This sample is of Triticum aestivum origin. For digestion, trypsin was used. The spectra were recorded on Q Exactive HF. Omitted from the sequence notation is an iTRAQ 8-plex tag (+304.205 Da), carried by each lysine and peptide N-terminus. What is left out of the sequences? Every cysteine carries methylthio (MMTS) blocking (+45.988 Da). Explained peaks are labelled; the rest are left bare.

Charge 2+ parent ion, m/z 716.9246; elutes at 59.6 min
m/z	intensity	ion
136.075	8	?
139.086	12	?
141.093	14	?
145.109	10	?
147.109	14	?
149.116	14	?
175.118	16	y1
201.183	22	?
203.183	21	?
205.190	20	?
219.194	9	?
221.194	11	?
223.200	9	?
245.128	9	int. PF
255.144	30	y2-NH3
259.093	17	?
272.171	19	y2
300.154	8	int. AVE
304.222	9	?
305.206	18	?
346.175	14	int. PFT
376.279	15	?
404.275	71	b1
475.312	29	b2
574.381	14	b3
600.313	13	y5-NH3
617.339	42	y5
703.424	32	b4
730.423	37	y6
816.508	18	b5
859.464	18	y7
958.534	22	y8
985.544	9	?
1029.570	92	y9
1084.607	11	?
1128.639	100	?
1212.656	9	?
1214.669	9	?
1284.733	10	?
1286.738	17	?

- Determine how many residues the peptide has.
  10 residues.

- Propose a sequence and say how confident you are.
  VAVEIPFTPR (99%)

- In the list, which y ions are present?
  y1, y2, y5, y6, y7, y8 and y9.

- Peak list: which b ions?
  b1, b2, b3, b4 and b5.

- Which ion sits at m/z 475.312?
  The peak at m/z 475.312 is assigned to b2, which represents the first 2 residues (VA), charge 1+.

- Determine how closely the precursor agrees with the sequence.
  A theoretical m/z of 716.9269 puts the error at -3.2 ppm.